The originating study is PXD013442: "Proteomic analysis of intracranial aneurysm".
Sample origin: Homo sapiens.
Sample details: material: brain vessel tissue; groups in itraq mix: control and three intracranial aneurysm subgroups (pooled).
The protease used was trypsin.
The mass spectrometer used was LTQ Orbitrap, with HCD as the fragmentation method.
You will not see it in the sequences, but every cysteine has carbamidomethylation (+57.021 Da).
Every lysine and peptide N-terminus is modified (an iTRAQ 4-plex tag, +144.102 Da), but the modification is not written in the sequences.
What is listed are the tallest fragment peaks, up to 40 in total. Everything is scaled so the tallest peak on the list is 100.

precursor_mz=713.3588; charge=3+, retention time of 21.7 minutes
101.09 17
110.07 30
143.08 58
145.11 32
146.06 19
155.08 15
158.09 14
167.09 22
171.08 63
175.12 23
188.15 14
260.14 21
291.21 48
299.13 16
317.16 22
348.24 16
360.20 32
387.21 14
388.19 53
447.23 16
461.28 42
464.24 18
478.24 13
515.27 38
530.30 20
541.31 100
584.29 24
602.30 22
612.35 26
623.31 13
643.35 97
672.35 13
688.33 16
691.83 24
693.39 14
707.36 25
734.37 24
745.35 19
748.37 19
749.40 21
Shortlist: {"DGAP[+15.9949]GRP[+15.9949]GAP[+15.9949]GSP[+15.9949]GLP[+15.9949]GQIGR": "35%"}
Measured neutral mass: 2137.055 Da
Peak identities: 175.12 -> y(1) | 530.30 -> y(5) | 643.35 -> y(6) | 260.14 -> b(1) | 317.16 -> b(2) | 388.19 -> b(3) | 478.24 -> b(9)++ | 691.83 -> b(14)++ | 748.37 -> b(15)++ | 158.09 -> y(1)-NH3 | 360.20 -> a(3) | 707.36 -> prec-H2O+++ | 299.13 -> P[+15.9949]GQ internal | 145.11 -> tag ion